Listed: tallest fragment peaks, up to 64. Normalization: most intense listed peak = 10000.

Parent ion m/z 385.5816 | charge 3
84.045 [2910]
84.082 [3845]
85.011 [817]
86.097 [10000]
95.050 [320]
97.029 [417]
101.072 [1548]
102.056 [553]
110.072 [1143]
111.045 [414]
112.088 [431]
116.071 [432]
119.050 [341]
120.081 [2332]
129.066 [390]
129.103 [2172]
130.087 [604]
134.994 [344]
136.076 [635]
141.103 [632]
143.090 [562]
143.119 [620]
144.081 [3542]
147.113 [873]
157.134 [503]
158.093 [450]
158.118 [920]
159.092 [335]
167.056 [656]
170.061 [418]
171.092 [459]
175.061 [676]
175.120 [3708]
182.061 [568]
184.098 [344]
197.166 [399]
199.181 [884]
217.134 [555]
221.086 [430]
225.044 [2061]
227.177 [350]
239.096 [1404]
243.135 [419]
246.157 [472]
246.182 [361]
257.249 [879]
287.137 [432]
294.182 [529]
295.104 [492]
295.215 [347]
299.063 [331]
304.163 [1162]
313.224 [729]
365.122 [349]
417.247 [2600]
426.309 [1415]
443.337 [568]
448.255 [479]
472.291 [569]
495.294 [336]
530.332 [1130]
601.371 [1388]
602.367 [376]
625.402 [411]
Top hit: KALLQALIER - 0.99
PTMs: none
Molecular formula: C52H95N15O14
Theoretical neutral mass: 1153.7183 Da
Mass error: +4.0 ppm
Share of listed intensity explained: 50%
Cleavages seen: 7 of 9
Protein match: Orotate phosphoribosyltransferase (PyrE, Q1PWC9)
Observed mass: 1153.723 Da
Residues the ladder does not order: K1-L3
Marked peaks: imm(E-H2O) at 84.045; imm(K-NH3) at 84.082; imm(L/I) at 86.097; imm(Q) at 101.072; imm(E) at 102.056; imm(R-NH3) at 112.088; y1-NH3 at 158.093; y1 at 175.120; y2-NH3 at 287.137; b3-H2O at 295.215; y2 at 304.163; b3 at 313.224; y3 at 417.247; b4 at 426.309; y4 at 530.332; y5 at 601.371; b6 at 625.402

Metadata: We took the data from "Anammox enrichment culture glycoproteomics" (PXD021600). Species in the dataset: Candidatus Kuenenia stuttgartensis and Candidatus Brocadia sapporoensis. The study characterises the surface-layer protein glycosylation of anammox bacteria, mainly Ca. Kuenenia stuttgartiensis, using a new untargeted glycoproteomics approach that bins glycan masses from high-resolution shotgun proteomics data. Enrichment culture biomass and a gel-isolated putative surface-layer protein of Ca. Brocadia sapporoensis were analysed. Experimental condition: material: enrichment culture biomass. The protease here was trypsin. MS/MS on Q Exactive, fragmentation by HCD.